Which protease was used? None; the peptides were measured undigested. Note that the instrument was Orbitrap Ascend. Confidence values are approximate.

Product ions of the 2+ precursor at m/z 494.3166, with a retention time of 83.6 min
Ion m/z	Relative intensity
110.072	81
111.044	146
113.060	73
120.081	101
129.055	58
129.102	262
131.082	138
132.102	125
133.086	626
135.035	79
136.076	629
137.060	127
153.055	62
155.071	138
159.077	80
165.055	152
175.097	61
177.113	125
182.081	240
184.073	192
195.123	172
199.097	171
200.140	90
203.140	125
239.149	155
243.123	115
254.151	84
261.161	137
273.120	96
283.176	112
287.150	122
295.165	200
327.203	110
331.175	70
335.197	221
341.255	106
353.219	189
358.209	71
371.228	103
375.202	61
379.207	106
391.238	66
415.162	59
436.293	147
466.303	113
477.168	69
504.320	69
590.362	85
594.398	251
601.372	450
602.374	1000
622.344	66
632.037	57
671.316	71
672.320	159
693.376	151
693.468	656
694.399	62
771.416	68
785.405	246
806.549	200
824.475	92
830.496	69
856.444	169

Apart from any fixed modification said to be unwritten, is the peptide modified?
No reportable modification.

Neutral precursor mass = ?
Evaluating 2 × (m/z − 1.00728) gives 986.619 Da.

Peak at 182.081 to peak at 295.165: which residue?
The difference is 113.084, which corresponds to leucine or isoleucine (L/I), residue mass 113.084.

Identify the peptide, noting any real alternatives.
1. KVLPVGVLY 0.99

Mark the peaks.
| m/z | ion |
|---|---|
| 693.468 | b7 |
| 136.076 | imm(Y) |
| 594.398 | b6 |
| 182.081 | y1 |
| 806.549 | b8 |
| 295.165 | y2 |
| 353.219 | int. PVGV |
| 466.303 | int. PVGVL |
| 341.255 | b3 |
| 254.151 | int. PVG |

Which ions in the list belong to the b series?
b3, b6, b7 and b8.

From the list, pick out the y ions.
y1 and y2.

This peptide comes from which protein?
6-pyruvoyl tetrahydrobiopterin synthase (PTS, Q03393), residues 120 to 128.